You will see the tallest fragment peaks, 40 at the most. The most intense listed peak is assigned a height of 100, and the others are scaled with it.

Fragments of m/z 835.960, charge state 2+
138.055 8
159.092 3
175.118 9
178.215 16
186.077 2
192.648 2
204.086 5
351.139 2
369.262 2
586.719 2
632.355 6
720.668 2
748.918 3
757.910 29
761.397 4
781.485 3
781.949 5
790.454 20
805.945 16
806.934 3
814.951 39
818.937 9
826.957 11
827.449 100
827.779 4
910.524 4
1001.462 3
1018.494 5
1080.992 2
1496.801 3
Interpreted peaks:
y1 +R	175.118
y5	632.355
y6 +E	761.397
y8 +QE	1018.494
b3 +IVR	369.262
b6 +QRQ	781.485
b7 +E	910.524
b12	1496.801
b12^2+	748.918
y8-17	1001.462
precursor-18^2+	826.957
precursor-17^2+	827.449
Interpretation: IVRQRQEELC(+57.02)LAR - 0.99
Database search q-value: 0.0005
Measured neutral mass: 1669.905 Da
Residues whose order the peaks leave open: I1-R3, Q4-R5, L9-A12

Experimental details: Sample origin: Macaca mulatta. Sample details: material: depleted plasma; health: cortical injury of primary motor cortex; time: 14 days after injury (before second infusion). The sample was digested using trypsin. Fragment spectra were generated by HCD and measured on Orbitrap Fusion Lumos.